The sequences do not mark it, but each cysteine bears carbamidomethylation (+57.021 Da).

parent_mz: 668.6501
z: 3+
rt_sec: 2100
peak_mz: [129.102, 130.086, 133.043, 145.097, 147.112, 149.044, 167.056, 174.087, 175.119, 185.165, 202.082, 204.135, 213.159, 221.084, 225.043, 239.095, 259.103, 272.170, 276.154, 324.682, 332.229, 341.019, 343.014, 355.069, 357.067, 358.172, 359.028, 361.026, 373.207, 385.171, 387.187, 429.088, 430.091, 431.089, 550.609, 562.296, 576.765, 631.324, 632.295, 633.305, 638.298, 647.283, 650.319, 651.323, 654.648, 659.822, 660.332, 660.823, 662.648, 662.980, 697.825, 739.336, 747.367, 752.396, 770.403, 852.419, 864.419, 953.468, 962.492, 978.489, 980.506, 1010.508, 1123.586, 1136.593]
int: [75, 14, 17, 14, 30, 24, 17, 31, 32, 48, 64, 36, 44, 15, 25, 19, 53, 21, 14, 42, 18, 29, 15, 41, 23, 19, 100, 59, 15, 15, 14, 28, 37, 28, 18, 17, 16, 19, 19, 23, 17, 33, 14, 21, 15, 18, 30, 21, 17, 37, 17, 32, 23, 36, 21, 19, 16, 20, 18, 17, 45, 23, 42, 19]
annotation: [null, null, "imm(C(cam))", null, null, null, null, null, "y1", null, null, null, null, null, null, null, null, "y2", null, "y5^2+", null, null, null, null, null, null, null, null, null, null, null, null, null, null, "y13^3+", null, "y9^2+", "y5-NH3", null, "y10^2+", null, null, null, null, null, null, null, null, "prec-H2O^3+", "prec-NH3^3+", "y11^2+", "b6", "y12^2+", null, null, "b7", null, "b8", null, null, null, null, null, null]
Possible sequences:
- [-17.0265]-QNERVEITCNEGYRPR: 99%
Modifications: cyclisation to pyroglutamate on the N-terminus; Theoretical neutral mass: 2002.9279 Da; Precursor error: +0.3 ppm; Explained intensity: 20%; Bond coverage: 9 of 15; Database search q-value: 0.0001; From protein: Sushi domain-containing protein (A0A8C4NNZ1); Position in protein: 635-650; Species: Dicentrarchus labrax; Residues the ladder does not order: Q1-E3, C9-E11, G12-R14

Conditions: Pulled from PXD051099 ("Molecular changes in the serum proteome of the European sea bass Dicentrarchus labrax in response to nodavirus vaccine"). The specimen is from Dicentrarchus labrax. The sample: material: blood serum. Protease: trypsin. Source instrument: Orbitrap Exploris 480.